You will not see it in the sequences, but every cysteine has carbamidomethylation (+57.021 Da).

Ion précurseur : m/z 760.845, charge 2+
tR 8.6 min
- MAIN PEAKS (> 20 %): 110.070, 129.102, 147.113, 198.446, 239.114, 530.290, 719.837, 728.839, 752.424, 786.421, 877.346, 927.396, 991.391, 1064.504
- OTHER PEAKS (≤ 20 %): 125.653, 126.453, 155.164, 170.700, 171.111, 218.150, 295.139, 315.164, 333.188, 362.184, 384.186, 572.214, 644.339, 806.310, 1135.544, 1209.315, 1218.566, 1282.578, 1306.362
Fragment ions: 147.113 (y1 +K) | 218.150 (y2 +A) | 530.290 (y5 +PTN) | 644.339 (y6 +N) | 786.421 (y8 +AA) | 1064.504 (y10 +DY) | 1135.544 (y11 +A) | 1282.578 (y12 +M[+15.9949]) | 239.114 (b2 +HT) | 572.214 (b5 +M[+15.9949]AD) | 806.310 (b7 +YA) | 877.346 (b8 +A) | 991.391 (b9 +N) | 129.102 (y1-H2O) | 315.164 (y3-NH3) | 927.396 (b9-CH4SO) | 384.186 (internal ANPT) | 110.070 (imm H)
Match: HTM[+15.9949]ADYAANPTNAK, probability 0.99
Elemental formula: C63H97N19O23S
Calculated monoisotopic mass: 1519.6725 Da
Intensity explained: 74%
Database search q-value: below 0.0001
Source protein: PX domain-containing protein (SMACR_00076, A0A8S8ZIT5)
Position in protein: 170-183
Organism: Sordaria macrospora
Neutral mass: 1519.675 Da
Stretches of unproven order: H1-T2, P10-N12

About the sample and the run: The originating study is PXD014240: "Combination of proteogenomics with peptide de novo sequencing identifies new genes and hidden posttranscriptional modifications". The sample material stems from Sordaria macrospora. Sample conditions: strain: R19027 (wild type); genotype: wild type; genome: PRJNA391581; material: mycelium; time: 7 days; medium: BMM liquid medium; method: trypsin digestion, pH 8. Proteolysis was carried out with trypsin.